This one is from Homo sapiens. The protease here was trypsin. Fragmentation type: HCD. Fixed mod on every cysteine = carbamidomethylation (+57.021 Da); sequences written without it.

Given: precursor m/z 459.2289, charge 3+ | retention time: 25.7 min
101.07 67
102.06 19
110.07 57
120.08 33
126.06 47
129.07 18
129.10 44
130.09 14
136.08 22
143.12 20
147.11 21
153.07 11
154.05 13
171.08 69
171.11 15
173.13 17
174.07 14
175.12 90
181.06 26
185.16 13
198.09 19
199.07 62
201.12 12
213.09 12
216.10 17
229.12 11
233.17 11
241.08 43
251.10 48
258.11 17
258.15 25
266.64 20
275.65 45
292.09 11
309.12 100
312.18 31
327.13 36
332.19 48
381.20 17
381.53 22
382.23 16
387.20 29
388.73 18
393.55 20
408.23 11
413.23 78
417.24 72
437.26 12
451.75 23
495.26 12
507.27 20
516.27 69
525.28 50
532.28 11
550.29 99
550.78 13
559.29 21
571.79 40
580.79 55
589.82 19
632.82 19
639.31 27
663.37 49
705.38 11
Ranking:
1) (pyro)-QSQESGLLHTHR (0.99)
Modified residues: cyclisation to pyroglutamate on the N-terminus
Protein: Transcription factor AP-2-alpha (TFAP2A, P05549)
Peak annotations:
imm(Q)	101.07
imm(E)	102.06
imm(H)	110.07
internal GL-CO	143.12
a2	171.08
internal GL	171.11
y1	175.12
b2-H2O	181.06
internal SQ-H2O	198.09
b2	199.07
internal SQ	216.10
internal QE	258.11
internal SGL	258.15
y4-H2O 2+	266.64
y4 2+	275.65
b3-H2O	309.12
y2	312.18
b3	327.13
y5 2+	332.19
y6 2+	388.73
y7-H2O 2+	408.23
y3	413.23
y7 2+	417.24
y8-H2O 2+	451.75
y9-H2O 2+	516.27
y9 2+	525.28
y4-H2O	532.28
y4	550.29
y10-NH3 2+	580.79
y11 2+	632.82
y5	663.37